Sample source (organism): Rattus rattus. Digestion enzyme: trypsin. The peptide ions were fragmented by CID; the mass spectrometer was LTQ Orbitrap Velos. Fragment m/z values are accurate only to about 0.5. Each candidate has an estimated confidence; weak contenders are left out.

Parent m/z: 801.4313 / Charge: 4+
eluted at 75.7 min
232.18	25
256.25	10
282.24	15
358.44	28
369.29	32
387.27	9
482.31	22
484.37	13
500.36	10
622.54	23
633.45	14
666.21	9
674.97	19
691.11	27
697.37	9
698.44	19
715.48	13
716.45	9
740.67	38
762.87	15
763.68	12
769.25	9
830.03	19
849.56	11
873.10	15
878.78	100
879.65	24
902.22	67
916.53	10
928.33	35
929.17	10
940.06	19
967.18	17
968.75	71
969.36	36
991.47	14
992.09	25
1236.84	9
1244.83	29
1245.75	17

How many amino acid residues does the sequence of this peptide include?
Its length is 26 residues.

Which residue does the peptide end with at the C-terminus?
Residue: arginine (R).

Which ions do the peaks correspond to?
- y2, 232.18
- b3-H2O, 282.24
- y6++, 358.44
- b4-H2O, 369.29
- b4, 387.27
- b5-H2O, 482.31
- b5, 500.36
- y11++, 622.54
- b10++, 674.97
- y12++, 691.11
- y6-H2O, 697.37
- y6-NH3 or b7-H2O, 698.44
- y6, 715.48
- y13++, 740.67
- b8-H2O, 769.25
- y20+++, 873.10
- y15++, 878.78
- y21+++, 902.22
- b9, 916.53
- y16++, 928.33
- y23+++, 968.75
- b24+++, 991.47

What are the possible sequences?
* (ac)-ASVSLSEAEK(itraq8)VYIVHGVQEDLRVDGR | 0.99

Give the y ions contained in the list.
y2, y6, y11, y12, y13, y15, y16, y20, y21 and y23.

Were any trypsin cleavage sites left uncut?
Number missed: 2, directly after K10 and R22.